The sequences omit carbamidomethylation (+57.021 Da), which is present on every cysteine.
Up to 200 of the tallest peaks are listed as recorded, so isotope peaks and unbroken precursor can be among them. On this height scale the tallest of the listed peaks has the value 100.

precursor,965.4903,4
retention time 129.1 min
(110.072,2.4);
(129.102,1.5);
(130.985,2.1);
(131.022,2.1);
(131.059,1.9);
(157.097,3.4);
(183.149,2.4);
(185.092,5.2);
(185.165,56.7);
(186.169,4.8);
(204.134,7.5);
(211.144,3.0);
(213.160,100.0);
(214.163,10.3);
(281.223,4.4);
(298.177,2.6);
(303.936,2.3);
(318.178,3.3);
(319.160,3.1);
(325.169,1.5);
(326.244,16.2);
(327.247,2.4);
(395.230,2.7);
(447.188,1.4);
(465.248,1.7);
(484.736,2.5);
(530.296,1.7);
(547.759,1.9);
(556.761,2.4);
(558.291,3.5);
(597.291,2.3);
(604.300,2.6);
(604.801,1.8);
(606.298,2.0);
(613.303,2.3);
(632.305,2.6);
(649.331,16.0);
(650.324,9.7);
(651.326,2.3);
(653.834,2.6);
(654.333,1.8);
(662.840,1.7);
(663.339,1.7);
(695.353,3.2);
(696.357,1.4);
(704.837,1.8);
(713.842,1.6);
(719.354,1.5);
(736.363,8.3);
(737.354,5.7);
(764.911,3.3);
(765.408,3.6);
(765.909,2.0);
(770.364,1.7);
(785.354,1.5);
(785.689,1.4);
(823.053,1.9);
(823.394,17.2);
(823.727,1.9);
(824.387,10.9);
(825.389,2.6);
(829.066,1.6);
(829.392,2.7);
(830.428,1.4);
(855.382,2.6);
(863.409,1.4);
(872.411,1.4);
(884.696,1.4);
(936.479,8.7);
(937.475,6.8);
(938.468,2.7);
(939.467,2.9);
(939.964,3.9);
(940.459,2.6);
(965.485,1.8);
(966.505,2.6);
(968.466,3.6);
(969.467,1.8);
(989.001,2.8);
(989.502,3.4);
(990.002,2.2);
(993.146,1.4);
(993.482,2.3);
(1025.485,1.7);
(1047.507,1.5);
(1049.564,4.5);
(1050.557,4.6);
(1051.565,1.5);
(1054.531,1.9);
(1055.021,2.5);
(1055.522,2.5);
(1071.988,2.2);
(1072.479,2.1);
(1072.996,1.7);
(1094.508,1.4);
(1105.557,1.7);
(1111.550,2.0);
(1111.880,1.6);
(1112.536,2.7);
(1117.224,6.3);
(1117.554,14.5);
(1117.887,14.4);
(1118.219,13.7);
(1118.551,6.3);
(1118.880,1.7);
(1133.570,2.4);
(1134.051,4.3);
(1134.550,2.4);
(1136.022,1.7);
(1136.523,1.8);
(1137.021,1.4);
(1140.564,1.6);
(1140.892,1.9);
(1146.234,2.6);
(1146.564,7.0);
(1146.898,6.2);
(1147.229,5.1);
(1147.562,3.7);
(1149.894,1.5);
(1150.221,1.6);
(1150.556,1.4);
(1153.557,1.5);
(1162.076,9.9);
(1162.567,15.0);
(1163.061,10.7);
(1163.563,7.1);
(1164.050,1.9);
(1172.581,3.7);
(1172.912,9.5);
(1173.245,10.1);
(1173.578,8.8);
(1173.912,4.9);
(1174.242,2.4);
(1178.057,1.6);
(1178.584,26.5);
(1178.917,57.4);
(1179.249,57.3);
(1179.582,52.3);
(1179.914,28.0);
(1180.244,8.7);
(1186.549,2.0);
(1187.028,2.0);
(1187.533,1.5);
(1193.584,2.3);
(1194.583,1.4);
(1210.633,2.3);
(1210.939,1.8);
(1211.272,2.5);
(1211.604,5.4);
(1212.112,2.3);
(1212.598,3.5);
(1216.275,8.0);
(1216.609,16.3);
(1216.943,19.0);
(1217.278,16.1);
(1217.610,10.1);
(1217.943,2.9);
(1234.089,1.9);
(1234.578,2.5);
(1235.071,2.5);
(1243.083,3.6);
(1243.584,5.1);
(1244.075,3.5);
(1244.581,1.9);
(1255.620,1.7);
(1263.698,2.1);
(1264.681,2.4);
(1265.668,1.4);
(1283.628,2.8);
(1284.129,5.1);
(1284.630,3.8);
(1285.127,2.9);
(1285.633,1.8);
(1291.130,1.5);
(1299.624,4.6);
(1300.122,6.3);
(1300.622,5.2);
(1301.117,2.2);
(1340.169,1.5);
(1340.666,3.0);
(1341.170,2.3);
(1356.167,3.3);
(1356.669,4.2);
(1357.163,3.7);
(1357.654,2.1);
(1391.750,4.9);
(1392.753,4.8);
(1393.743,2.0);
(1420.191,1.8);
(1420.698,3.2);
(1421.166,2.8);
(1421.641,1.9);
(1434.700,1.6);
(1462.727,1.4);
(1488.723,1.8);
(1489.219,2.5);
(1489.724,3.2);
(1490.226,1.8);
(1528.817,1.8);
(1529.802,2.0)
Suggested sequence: LVLPSPLYHCLGSVGGTMVSMMHGATLLLSSPSFNGK
Conf.: 99%
PTMs: only the fixed ones | Elemental formula: C171H276N44O49S4 | Theoretical neutral mass: 3857.9341 Da | Share of listed intensity explained: 64% | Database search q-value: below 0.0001 | Stretches of unproven order: L1-V2, P6-Y8, G12-V14, G16-T17, S20-M21, G24-A25, T26-L27, P32-S33, G36-K37
Explained peaks:
| m/z | ion |
|---|---|
| 110.072 | imm. H |
| 129.102 | y1-18 |
| 157.097 | VG internal |
| 183.149 | LP-28 internal |
| 185.092 | PS internal |
| 185.165 | a2 |
| 186.169 | a2 isotope |
| 204.134 | y2 |
| 211.144 | LP internal |
| 213.160 | b2 |
| 214.163 | b2 isotope |
| 298.177 | LPS internal |
| 318.178 | y3 |
| 325.169 | y6^2+ |
| 326.244 | b3 |
| 327.247 | b3 isotope |
| 395.230 | LPSP internal |
| 465.248 | y4 |
| 558.291 | PSPLY internal |
| 632.305 | y6-17 |
| 649.331 | y6 |
| 695.353 | PSPLYH internal |
| 696.357 | PSPLYH internal isotope |
| 736.363 | y7 |
| 764.911 | y15^2+ |
| 765.408 | y15^2+ isotope |
| 765.909 | y15^2+ 2nd isotope |
| 823.394 | y8 |
| 830.428 | y16^2+ |
| 936.479 | y9 |
| 937.475 | y9 isotope |
| 939.467 | y18^2+ |
| 939.964 | y18^2+ isotope |
| 940.459 | y18^2+ 2nd isotope |
| 989.001 | y19^2+ |
| 989.502 | y19^2+ isotope |
| 990.002 | y19^2+ 2nd isotope |
| 1049.564 | y10 |
| 1054.531 | y20^2+ |
| 1117.224 | y32^3+ |
| 1117.554 | y32^3+ isotope |
| 1117.887 | y32^3+ 2nd isotope |
| 1118.219 | y32^3+ 3rd isotope |
| 1133.570 | y22^2+ |
| 1146.234 | y33^3+ |
| 1146.564 | y33^3+ isotope |
| 1146.898 | y33^3+ 2nd isotope |
| 1147.229 | y33^3+ 3rd isotope |
| 1153.557 | y23-17^2+ |
| 1162.076 | y23^2+ |
| 1178.584 | y34^3+ |
| 1178.917 | y34^3+ isotope |
| 1179.249 | y34^3+ 2nd isotope |
| 1179.582 | y34^3+ 3rd isotope |
| 1216.275 | y35^3+ |
| 1216.609 | y35^3+ isotope |
| 1216.943 | y35^3+ 2nd isotope |
| 1217.278 | y35^3+ 3rd isotope |
| 1263.698 | y12 |
| 1283.628 | y26^2+ |
| 1284.129 | y26^2+ isotope |
| 1284.630 | y26^2+ 2nd isotope |
| 1285.127 | y26^2+ 3rd isotope |
| 1340.169 | y27^2+ |
| 1340.666 | y27^2+ isotope |
| 1341.170 | y27^2+ 2nd isotope |
| 1391.750 | y14 |
| 1392.753 | y14 isotope |
| 1420.191 | y28^2+ |
| 1420.698 | y28^2+ isotope |
| 1488.723 | y29^2+ |
| 1489.219 | y29^2+ isotope |
| 1489.724 | y29^2+ 2nd isotope |
| 1490.226 | y29^2+ 3rd isotope |
| 1528.817 | y15 |

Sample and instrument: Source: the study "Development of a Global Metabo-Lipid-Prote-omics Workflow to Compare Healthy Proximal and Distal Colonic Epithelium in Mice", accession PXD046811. The biological source of the sample is Mus musculus. Proteolysis was carried out with trypsin. Setup: Q Exactive HF-X, HCD.